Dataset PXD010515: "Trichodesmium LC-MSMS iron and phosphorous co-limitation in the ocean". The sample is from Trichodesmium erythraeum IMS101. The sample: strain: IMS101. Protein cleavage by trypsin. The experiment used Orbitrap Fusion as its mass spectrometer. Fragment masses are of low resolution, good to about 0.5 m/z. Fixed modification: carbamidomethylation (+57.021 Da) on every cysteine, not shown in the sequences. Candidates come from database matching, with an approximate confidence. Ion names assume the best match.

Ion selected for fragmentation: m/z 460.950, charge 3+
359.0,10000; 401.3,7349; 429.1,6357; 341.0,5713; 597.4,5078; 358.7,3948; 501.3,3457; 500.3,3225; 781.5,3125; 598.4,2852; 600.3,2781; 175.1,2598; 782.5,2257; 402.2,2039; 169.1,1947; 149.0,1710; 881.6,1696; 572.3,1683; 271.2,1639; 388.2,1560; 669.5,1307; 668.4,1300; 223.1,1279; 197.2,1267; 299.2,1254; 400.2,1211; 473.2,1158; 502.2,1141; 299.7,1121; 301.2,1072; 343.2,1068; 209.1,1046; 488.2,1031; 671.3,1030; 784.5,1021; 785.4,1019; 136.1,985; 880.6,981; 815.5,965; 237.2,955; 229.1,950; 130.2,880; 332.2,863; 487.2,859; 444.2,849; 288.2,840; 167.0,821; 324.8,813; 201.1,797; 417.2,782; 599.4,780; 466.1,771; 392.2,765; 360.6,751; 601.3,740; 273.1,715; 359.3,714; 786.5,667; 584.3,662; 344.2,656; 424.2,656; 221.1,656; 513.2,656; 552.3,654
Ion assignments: 175.1 (y1 +R); 288.2 (y2 +I); 401.3 (y3 +I); 500.3 (y4 +V); 597.4 (y5 +P); 299.2 (y5++); 668.4 (y6 +A); 781.5 (y7 +L); 880.6 (y8 +V); 201.1 (b2 +LS); 501.3 (b4 +YH); 600.3 (b5 +V); 784.5 (b7 +LA); 881.6 (b8 +P); 271.2 (y2-NH3); 473.2 (a4); 572.3 (a5); 136.1 (immonium Y); 402.2 (y3 13C); 502.2 (b4 13C); 601.3 (b5 13C)
Best candidate: LSYHVLAPVIIR - 0.99
Elemental formula: C66H109N17O15 | Calculated monoisotopic mass: 1379.8289 Da | Explained intensity: 40% | Cleavages seen: 9 of 11 | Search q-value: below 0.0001 | Order not shown by the fragments: L1-S2, Y3-H4